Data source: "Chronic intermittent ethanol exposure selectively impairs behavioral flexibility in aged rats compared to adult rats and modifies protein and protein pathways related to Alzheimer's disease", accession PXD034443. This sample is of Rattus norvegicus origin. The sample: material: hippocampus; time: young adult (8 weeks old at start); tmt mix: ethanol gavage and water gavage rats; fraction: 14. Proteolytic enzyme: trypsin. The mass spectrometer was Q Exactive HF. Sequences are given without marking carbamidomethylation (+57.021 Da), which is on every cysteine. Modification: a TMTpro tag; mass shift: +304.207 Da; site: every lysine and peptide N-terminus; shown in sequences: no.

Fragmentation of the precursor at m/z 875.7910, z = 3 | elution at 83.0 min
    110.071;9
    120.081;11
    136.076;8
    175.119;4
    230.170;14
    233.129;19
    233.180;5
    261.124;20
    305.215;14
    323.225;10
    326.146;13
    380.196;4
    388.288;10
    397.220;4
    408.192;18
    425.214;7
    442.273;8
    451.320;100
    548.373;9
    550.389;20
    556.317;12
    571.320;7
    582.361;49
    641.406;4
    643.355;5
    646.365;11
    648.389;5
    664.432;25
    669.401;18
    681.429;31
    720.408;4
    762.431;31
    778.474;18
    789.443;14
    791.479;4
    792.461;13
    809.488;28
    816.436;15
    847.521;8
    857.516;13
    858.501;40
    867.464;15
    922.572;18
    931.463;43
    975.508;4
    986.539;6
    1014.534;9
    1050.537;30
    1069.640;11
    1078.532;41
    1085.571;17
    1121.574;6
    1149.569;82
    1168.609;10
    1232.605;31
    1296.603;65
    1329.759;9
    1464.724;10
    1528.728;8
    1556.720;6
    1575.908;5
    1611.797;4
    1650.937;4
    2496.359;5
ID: HNIM[+15.9949]DFAM[+15.9949]PYFIQVMK - firm, 99%
Error: +2.3 ppm | Bond coverage: 14 of 15 | From protein: Clathrin heavy chain 1 (Cltc, P11442) | Measured neutral mass: 2624.351 Da | Stretches of unproven order: P9-Y10
Assignments: y1 451.320, y2 582.361, y3 681.429, y4 809.488, y5 922.572, y6 1069.640, y8 1329.759, b1 442.273, b2 556.317, b3 669.401, b4 816.436, b5 931.463, b6 1078.532, b7 1149.569, b8 1296.603, b10 1556.720, y4-H2O 791.479, y4-NH3 792.461, b5-CH4SO 867.464, b6-CH4SO 1014.534, b7-CH4SO 1085.571, b8-CH4SO 1232.605, a3 641.406, a6 1050.537, a7 1121.574, a10 1528.728, internal-PY-CO 233.129, internal-PY 261.124, internal-PYF 408.192, H immonium 110.071, F immonium 120.081, Y immonium 136.076, cleaved tag 305.215